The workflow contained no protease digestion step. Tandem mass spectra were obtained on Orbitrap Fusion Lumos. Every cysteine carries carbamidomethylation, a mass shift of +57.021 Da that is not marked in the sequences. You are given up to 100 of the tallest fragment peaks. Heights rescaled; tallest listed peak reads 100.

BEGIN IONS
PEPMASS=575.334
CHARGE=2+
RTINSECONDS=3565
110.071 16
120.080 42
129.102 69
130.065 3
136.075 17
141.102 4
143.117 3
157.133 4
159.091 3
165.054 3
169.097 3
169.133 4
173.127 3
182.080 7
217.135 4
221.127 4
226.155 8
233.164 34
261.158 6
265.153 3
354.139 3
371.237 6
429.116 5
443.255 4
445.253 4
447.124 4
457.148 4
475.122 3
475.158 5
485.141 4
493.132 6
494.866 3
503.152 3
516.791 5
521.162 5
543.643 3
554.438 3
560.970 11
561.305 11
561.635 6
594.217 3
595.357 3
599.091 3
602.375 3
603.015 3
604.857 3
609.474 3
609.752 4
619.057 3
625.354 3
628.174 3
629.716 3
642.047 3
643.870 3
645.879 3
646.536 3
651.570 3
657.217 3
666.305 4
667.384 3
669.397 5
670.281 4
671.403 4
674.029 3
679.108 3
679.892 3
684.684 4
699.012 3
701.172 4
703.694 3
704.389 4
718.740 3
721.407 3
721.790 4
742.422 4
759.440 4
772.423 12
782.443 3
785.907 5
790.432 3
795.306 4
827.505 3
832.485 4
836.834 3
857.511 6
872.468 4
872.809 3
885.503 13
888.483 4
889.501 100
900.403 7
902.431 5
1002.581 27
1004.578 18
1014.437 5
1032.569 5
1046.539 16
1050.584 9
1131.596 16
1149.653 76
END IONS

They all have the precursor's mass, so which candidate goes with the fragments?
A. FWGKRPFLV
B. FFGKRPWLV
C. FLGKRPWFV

Best fit: C
The b and y ion matches total 4 for A, 3 for B and 12 for C.

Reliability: 0.99
Ion assignments: 120.080 imm. F | 159.091 imm. W | 233.164 a2 | 261.158 b2 | 265.153 y2 | 443.255 b7(2+) | 445.253 y7(2+) | 516.791 b8(2+) | 602.375 b5 | 704.389 y5 | 832.485 y6 | 857.511 a7 | 872.468 y7-17 | 885.503 b7 | 889.501 y7 | 1002.581 y8 | 1004.578 a8 | 1032.569 b8 | 1149.653 p